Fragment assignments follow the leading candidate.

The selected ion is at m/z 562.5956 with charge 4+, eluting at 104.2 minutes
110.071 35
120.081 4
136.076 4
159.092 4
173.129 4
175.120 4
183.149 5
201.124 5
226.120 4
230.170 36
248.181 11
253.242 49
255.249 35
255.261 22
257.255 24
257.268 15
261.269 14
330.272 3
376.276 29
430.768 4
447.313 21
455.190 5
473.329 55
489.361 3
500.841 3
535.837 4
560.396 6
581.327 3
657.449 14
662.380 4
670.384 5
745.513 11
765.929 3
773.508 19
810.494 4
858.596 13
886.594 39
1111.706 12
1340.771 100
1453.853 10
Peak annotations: 110.07 (imm H), 159.09 (imm W), 226.12 (PQ internal), 230.17 (cleaved tag), 376.28 (y1), 455.19 (PQND internal), 473.33 (y2), 662.38 (b7-NH3++), 745.51 (a2), 773.51 (b2), 810.49 (b10-H2O++), 858.60 (a3), 886.59 (b3), 1111.71 (b5), 1340.77 (b7), 1453.85 (b8)
First choice: [TMT6plex]-K[TMT6plex]WLPQNDLLAHPK[TMT6plex]
Conf.: almost certain
PTMs: a TMT 6/10/11-plex tag on the N-terminus, a TMT 6/10/11-plex tag on K1 and a TMT 6/10/11-plex tag on K13
Calculated mass: 2246.3508 Da
Explained intensity: 59%
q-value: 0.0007
Precursor neutral mass: 2246.353 Da
Peptide ends: one end was not made by the enzyme
Order taken from the database: K1-W2, P4-Q5, N6-D7, L9-H11

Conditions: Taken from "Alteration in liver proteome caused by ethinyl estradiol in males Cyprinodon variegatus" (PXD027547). Source organism: Cyprinodon variegatus. Liver proteins extracted in urea/thiourea/CHAPS by sonication, acetone precipitated, trypsin digested, TMT10-plex labelled, pooled, high-pH reversed-phase fractionated into 8 fractions; nanoLC (EASY-nLC) ESI-MS/MS on LTQ Orbitrap Elite. Experimental condition: run type: fraction series; material: liver; sex: male; TMT mix: 5 ethinyl estradiol 100 ng/L pools and 5 solvent control (DMSO) pools; time: 7 days exposure. The digestion used trypsin. MS used: LTQ Orbitrap Elite.